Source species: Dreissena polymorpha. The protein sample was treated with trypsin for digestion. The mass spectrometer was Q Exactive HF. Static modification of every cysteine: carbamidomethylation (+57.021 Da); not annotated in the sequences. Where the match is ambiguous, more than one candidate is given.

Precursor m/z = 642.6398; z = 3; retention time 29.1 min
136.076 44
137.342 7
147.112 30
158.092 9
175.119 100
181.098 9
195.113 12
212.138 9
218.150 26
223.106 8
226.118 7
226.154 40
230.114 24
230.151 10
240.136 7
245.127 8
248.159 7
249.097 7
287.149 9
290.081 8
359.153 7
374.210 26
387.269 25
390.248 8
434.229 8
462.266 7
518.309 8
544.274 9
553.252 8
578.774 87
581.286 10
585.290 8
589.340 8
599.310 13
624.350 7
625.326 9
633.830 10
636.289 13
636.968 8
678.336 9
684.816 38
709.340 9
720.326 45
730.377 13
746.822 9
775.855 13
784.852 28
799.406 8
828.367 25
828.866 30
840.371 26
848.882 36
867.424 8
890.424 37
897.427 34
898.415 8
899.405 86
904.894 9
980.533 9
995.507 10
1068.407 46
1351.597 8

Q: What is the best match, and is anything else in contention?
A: KTQEAPDMYDRESLSR (prob. 99%)

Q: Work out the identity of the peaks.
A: y1 (175.119); y9^2 (578.774); y15^2 (899.405); y12^2 (720.326); Imm-Y (136.076); y11^2 (684.816); y14^2 (848.882); y13^2 (784.852); y6^2 (374.210); y14-NH3^2 (840.371); int. TQ (230.114); y10^2 (636.289); y13-H2O^2 (775.855); y6-NH3 (730.377); b2 (230.151); y5-H2O^2 (287.149); b2-H2O (212.138); y1-NH3 (158.092); y11-NH3 (1351.597); y2-NH3 (245.127); parent-NH3^3 (636.968); y4 (462.266)

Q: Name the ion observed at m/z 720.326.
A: That's y12^2 at m/z 720.326, in other words the last 12 residues (APDMYDRESLSR), charge 2+.

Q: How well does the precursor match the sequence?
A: The theoretical value, m/z 642.6389, yields a relative error of +1.4 ppm.